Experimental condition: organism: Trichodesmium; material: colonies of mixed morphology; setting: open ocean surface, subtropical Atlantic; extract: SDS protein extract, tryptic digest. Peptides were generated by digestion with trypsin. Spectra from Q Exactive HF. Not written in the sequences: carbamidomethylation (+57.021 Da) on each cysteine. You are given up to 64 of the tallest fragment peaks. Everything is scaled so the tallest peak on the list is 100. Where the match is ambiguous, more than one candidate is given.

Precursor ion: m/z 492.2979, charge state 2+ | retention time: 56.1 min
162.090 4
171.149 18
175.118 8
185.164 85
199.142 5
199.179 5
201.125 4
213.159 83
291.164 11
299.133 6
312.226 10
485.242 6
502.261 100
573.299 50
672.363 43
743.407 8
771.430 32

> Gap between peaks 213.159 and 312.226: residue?
The gap equals 99.067 and corresponds to valine (V), which has a residue mass of 99.068.

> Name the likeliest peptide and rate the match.
1. VLVVAPNSGK	0.99

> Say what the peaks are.
| m/z | ion |
|---|---|
| 502.261 | y5 |
| 185.164 | a2 |
| 213.159 | b2 |
| 573.299 | y6 |
| 672.363 | y7 |
| 771.430 | y8 |
| 171.149 | int(VV-CO) |
| 291.164 | y3 |
| 312.226 | b3 |
| 299.133 | int(PNS) |
| 199.142 | int(VV) |

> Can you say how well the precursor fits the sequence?
Error +0.1 ppm vs. calculated m/z 492.2978.